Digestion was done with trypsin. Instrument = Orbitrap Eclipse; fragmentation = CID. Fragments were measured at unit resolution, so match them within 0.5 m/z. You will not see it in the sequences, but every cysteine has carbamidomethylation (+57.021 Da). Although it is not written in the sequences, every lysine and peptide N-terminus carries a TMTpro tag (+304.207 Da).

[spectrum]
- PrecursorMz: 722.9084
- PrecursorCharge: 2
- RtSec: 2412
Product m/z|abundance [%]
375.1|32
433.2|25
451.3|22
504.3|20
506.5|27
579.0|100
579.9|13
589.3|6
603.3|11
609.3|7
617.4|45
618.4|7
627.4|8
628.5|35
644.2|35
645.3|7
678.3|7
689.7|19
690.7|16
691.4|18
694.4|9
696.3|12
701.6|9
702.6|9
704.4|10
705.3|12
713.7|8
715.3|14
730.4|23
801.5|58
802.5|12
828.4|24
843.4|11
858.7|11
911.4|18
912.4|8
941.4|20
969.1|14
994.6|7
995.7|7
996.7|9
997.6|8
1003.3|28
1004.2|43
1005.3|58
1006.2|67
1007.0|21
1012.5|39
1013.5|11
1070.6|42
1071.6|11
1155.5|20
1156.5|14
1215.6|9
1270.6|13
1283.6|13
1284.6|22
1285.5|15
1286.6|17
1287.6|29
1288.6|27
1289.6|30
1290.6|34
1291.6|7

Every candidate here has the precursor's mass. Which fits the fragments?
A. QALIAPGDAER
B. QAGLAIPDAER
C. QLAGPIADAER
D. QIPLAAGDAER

A, that is, QALIAPGDAER. Ion types: b and y; matched: 14 for A, 9 for B, 8 for C and 9 for D.

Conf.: near certain
Annotation:
* 375.1 = y3+
* 644.2 = y6+
* 715.3 = y7+
* 828.4 = y8+
* 941.4 = y9+
* 1012.5 = y10+
* 433.2 = b1+
* 504.3 = b2+
* 617.4 = b3+
* 730.4 = b4+
* 801.5 = b5+
* 1070.6 = b8+
* 1270.6 = b10+
* 994.6 = y10-H2O+
* 589.3 = a3+
* 713.7 = precursor-H2O++
* 618.4 = b3+ M+1
* 645.3 = y6+ M+1
* 802.5 = b5+ M+1
* 1013.5 = y10+ M+1
* 1071.6 = b8+ M+1